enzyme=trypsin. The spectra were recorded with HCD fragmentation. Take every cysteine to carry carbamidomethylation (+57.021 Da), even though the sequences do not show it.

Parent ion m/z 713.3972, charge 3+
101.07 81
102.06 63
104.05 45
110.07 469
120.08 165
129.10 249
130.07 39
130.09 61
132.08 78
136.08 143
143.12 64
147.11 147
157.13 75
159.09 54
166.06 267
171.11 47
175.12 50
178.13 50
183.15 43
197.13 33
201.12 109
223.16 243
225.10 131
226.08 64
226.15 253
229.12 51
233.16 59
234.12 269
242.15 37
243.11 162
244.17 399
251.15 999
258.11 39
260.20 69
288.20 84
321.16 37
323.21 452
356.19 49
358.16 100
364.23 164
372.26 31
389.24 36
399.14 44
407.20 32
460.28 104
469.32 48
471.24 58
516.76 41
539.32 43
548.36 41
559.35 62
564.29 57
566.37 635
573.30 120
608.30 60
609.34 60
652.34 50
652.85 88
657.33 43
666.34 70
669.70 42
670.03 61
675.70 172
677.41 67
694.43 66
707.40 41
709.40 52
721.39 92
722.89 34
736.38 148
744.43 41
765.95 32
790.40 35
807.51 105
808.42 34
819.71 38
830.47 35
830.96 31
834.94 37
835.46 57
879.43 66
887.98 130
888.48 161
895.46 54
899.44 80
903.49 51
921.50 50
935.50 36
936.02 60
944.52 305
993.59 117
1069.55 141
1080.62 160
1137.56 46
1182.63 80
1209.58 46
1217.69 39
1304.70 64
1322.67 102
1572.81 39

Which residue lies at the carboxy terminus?
Lysine, i.e. K.

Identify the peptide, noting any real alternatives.
LHIDEILSHSWLQPPKPK
Conf.: secure

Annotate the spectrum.
147.11: y1
244.17: y2
372.26: y3
469.32: y4
566.37: y5
694.43: y6
807.51: y7
993.59: y8
1080.62: y9
1217.69: y10
609.34: y10^2
1304.70: y11
652.85: y11^2
709.40: y12^2
765.95: y13^2
830.47: y14^2
887.98: y15^2
944.52: y16^2
675.70: y17^3
251.15: b2
364.23: b3
608.30: b5
721.39: b6
921.50: b8
573.30: b10^2
666.34: b11^2
722.89: b12^2
1572.81: b13
835.46: b14^2
129.10: y1-18
130.09: y1-17
226.15: y2-18
677.41: y6-17
935.50: y16-18^2
936.02: y16-17^2
903.49: b8-18
564.29: b10-18^2
657.33: b11-18^2
223.16: a2
707.40: precursor-18^3
201.12: int(LS)
225.10: int(SH)
229.12: int(ID)
242.15: int(LQ)
323.21: int(PPK)
358.16: int(IDE)
471.24: int(IDEI)
101.07: imm(Q)
102.06: imm(E)
110.07: imm(H)
159.09: imm(W)
888.48: y15^2 13C